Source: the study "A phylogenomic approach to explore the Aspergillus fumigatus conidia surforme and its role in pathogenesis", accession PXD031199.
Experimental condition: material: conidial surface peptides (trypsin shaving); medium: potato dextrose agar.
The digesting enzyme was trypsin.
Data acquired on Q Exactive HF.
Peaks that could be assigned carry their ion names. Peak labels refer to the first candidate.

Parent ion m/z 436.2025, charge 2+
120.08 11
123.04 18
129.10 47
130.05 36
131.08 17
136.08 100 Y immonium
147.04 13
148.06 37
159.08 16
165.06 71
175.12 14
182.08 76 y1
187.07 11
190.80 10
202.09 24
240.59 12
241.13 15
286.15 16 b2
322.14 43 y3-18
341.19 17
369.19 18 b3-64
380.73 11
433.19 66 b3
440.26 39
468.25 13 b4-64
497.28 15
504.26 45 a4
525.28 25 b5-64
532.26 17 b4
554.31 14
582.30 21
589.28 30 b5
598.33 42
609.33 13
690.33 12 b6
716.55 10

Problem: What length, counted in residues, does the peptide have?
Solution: Number of residues: 7.

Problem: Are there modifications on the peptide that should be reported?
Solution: Yes, modified as follows: oxidation on M3.

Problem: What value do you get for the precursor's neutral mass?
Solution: First m/z − 1.00728, then × 2: 870.390 Da.

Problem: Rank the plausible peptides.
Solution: REM(ox)VGTY (0.99)

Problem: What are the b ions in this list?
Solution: b2, b3, b4, b5 and b6.